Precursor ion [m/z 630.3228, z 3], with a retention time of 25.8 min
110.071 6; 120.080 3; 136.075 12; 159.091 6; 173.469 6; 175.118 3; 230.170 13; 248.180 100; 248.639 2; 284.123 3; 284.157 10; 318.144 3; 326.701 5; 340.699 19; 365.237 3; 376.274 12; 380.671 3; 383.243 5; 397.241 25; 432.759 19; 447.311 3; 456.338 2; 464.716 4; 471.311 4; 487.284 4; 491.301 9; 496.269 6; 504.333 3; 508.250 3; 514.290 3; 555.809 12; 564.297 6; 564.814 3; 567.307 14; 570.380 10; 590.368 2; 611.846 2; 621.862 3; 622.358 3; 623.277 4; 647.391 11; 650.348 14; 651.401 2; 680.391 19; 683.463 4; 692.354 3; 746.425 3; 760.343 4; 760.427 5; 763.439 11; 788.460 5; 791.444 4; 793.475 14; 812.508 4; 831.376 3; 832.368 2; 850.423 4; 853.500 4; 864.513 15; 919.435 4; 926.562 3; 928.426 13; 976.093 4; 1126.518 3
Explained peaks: {"imm. H": 110.071, "imm. F": 120.080, "imm. Y": 136.075, "imm. W": 159.091, "y1": 175.118, "intact tag": 230.170, "y6^2+": 380.671, "y8^2+": 464.716, "b2": 487.284, "y4": 508.250, "a3": 622.358, "y5": 623.277, "b3": 650.348, "y6": 760.343, "b4": 763.439, "y7": 831.376, "y8": 928.426, "y10": 1126.518}
Best candidate: (+229.16)-WAYLPTPAHDEFGR
Reliability: 99%
Chemical formula: C86[13C]4H126N21[15N]O23
Error: -0.3 ppm
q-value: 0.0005
Protein: Vacuolar protein sorting/targeting protein 10 (CTHT_0009300, G0S0A2)
Position in protein: 1063-1076
Taxon: Chaetomium thermophilum

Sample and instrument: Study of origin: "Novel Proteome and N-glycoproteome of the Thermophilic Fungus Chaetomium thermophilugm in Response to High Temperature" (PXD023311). Source organism: Thermochaetoides thermophila. Sample details: strain: CGMCC 3.17990; material: mycelium; medium: CCM medium; time: 3 days growth; temperature: 30, 50 and 55 °C mixed in one TMT set; fraction: 8. Digest: trypsin. Acquired on Q Exactive Plus with HCD.